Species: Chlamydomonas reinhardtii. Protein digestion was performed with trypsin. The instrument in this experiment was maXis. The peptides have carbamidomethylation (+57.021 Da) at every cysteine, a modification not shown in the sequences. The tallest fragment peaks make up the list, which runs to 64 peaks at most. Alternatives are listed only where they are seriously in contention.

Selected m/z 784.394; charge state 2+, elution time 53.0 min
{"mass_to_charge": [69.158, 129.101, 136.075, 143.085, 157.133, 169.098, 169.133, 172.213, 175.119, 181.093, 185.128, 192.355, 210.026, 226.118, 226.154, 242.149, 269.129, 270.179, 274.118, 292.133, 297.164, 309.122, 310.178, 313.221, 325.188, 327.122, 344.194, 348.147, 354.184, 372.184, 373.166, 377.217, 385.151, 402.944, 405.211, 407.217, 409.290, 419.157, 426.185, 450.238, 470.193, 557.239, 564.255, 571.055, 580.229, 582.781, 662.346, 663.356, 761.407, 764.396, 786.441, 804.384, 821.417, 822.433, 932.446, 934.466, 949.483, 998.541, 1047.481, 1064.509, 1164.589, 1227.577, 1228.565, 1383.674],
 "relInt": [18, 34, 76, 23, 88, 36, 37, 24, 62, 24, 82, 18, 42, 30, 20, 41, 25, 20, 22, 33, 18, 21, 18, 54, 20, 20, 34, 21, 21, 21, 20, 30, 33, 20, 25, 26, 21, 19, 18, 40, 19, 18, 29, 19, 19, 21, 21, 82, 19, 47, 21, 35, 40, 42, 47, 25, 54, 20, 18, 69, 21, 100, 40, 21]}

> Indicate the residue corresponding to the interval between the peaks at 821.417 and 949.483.
gap=128.066; residue=glutamine (Q); residue mass=128.059

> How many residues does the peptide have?
Residues: 15.

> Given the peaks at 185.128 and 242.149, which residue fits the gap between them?
The gap amounts to 57.021; the matching residue is glycine (G) at residue mass 57.021.

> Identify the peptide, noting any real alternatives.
{"ALGVYDQGTGGVFQR": 0.99}

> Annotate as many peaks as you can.
136.075 [imm Y]; 157.133 [a2]; 175.119 [y1]; 185.128 [b2]; 242.149 [b3]; 270.179 [int LGV]; 450.238 [y3]; 663.356 [y6]; 764.396 [y7]; 804.384 [b8]; 821.417 [y8]; 932.446 [y9-NH3]; 949.483 [y9]; 1047.481 [y10-NH3]; 1064.509 [y10]; 1227.577 [y11]; 1383.674 [y13]

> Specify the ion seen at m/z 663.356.
m/z 663.356 is labelled y6, which refers to the last 6 residues (GGVFQR), charge 1+.

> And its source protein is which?
EF-hand domain-containing protein (CHLRE_13g607650v5, A0A2K3D1K1), residues 1778 to 1792.

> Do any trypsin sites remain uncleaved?
It has none.

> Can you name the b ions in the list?
b2, b3 and b8.